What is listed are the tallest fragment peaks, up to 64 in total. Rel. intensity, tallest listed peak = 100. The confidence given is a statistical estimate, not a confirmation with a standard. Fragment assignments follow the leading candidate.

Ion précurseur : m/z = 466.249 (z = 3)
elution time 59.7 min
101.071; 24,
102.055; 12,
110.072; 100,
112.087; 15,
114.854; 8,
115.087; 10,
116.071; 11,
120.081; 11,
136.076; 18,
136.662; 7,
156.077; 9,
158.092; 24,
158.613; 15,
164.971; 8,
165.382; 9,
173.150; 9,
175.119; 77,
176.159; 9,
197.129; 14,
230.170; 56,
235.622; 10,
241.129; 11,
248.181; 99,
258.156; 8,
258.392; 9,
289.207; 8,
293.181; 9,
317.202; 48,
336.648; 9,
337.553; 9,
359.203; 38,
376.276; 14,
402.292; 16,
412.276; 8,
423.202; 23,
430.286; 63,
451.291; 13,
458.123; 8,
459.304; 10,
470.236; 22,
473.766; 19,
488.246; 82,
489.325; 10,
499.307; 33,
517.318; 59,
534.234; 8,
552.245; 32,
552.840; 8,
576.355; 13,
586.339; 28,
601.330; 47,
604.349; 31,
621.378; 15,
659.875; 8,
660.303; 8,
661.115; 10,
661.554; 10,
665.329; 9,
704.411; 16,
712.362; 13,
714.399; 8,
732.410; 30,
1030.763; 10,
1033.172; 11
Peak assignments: {"y1 +R": 175.12, "y3 +TM(ox)": 423.20, "y4 +E": 552.25, "y5 +I": 665.33, "b1 +(tmt)-S": 317.20, "b2 +L": 430.29, "b3 +S": 517.32, "b4 +S": 604.35, "b5 +Q": 732.41, "y1-NH3": 158.09, "y2-CH4SO": 258.16, "y3-CH4SO": 359.20, "y4-CH4SO": 488.25, "y4-H2O": 534.23, "y5-CH4SO": 601.33, "b2-H2O": 412.28, "b3-H2O": 499.31, "b4-H2O": 586.34, "b5-H2O": 714.40, "a1": 289.21, "a2": 402.29, "a3": 489.33, "a4": 576.36, "a5": 704.41, "imm. Q": 101.07, "imm. E": 102.06, "imm. R-NH3": 112.09, "intact tag": 230.17}
Proposed peptide: (tmt)-SLSSQIETM(ox)R [confident]
Mods: a TMT 6/10/11-plex tag on the N-terminus and oxidation on M9
Elemental formula: C54[13C]4H102N15[15N]O21S
Backbone bonds with an ion: 8 of 9
Source protein: Collagen alpha-2(V) chain (Col5a2, Q3U962)
Species: Mus musculus
Residues the ladder does not order: T8-M9

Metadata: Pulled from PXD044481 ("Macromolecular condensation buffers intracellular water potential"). The sample was obtained from Mus musculus. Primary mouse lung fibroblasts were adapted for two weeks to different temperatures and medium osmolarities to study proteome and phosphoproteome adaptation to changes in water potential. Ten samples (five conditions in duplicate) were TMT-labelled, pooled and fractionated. Conditions of this sample: material: primary lung fibroblasts; tmt channels: control, hypoosmotic, hyperosmotic, low temperature, high temperature (duplicates) mixed in one run. Protein digestion was performed with trypsin. Spectra were recorded on Q Exactive using HCD fragmentation.